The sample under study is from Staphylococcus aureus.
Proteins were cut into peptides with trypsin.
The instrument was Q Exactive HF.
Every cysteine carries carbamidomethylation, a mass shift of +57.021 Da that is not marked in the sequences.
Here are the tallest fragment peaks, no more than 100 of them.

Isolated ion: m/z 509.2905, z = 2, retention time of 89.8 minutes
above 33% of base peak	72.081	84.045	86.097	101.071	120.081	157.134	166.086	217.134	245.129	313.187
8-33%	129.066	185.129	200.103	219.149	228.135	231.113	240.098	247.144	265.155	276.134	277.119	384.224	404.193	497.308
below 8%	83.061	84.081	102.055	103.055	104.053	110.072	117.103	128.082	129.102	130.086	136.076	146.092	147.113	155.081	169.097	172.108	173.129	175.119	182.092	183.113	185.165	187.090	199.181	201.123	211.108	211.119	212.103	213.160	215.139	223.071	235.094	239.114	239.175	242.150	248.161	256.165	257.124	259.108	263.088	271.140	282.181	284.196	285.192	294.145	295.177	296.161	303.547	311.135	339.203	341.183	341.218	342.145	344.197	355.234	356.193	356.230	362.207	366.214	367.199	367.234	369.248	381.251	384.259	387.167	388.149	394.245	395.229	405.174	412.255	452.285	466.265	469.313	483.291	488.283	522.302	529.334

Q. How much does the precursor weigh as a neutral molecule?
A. Computed: 1016.566 Da. Method: (m/z − 1.00728) × 2.

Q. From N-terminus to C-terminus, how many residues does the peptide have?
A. The peptide is 9 residues long.

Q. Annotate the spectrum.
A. 166.086 (y1), 294.145 (y2), 185.129 (b2), 313.187 (b3), 384.224 (b4), 497.308 (b5), 276.134 (y2-H2O), 277.119 (y2-NH3), 404.193 (y3-H2O), 405.174 (y3-NH3), 295.177 (b3-H2O), 296.161 (b3-NH3), 366.214 (b4-H2O), 367.199 (b4-NH3), 157.134 (a2), 285.192 (a3), 356.230 (a4), 469.313 (a5), 172.108 (QA-CO internal), 185.165 (LV-CO internal), 200.103 (QA internal), 213.160 (LV internal), 228.135 (VQ internal), 242.150 (IQ internal), 257.124 (QQ internal), 284.196 (ALV internal), 341.218 (LVQ internal), 356.193 (VQQ internal), 412.255 (QALV internal), 72.081 (V immonium), 84.045 (Q-NH3 immonium), 86.097 (L/I immonium), 101.071 (Q immonium), 120.081 (F immonium)

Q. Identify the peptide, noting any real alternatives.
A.
1. AIQALVQQF [0.99]

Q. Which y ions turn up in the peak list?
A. y1 and y2.

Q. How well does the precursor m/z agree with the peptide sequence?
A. The computed m/z is 509.2900; the error is therefore +0.9 ppm.

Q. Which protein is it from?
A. DEAD-box ATP-dependent RNA helicase CshA (cshA, Q99SH6), residues 188 to 196.

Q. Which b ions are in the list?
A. b2, b3, b4 and b5.